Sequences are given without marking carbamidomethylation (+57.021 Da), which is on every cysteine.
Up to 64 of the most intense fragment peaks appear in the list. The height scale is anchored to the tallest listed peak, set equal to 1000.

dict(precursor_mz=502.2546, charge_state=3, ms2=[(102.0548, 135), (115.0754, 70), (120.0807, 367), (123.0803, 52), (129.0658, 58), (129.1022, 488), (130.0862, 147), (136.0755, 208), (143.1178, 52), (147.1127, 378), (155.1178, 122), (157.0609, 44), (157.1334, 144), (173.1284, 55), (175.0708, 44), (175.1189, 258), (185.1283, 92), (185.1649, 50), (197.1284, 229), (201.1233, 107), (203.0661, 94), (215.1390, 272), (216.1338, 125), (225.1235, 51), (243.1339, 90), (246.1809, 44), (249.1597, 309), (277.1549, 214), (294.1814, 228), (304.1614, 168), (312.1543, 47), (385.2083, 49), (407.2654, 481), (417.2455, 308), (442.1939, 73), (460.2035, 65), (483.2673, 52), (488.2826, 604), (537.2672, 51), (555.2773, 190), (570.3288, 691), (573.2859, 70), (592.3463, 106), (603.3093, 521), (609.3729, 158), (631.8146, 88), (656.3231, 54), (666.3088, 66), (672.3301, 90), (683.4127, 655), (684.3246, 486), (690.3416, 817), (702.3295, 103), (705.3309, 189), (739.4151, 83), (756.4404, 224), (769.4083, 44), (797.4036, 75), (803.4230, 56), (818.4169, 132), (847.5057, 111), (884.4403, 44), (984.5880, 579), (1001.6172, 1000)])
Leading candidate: EISKDEISDALER - 99%
Chemical formula: C62H105N17O26
Calculated monoisotopic mass: 1503.7417 Da
Share of listed intensity explained: 35%
Cleavages seen: 9 of 12
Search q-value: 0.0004
Neutral mass: 1503.742 Da
Order taken from the database: E1-I2, S3-D5
Fragment annotation:
m/z 102.05: a1
m/z 175.12: y1
m/z 215.14: a2
m/z 225.12: b2-18
m/z 243.13: b2
m/z 304.16: y2
m/z 312.15: b3-18
m/z 417.25: y3
m/z 460.20: int. SKDE
m/z 488.28: y4
m/z 555.28: b5-18
m/z 573.29: b5
m/z 603.31: y5
m/z 631.81: y11^2
m/z 672.33: y6-18
m/z 684.32: b6-18
m/z 690.34: y6
m/z 702.33: b6
m/z 797.40: b7-18
m/z 803.42: y7
m/z 884.44: b8-18

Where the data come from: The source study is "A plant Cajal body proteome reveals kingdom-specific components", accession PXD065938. Sample source (organism): Nicotiana benthamiana. Recorded for this sample: material: leaf nuclear fractions and isolated Cajal bodies; extract: fluorescence-activated sorted nuclei and particles, crosslink reversed; method: label-free, Orbitrap Exploris 480, top20 HCD; pooled peak list. The proteins had been digested by trypsin. Processing: isotope clusters collapsed and converted to charge 1; other peaks left as measured.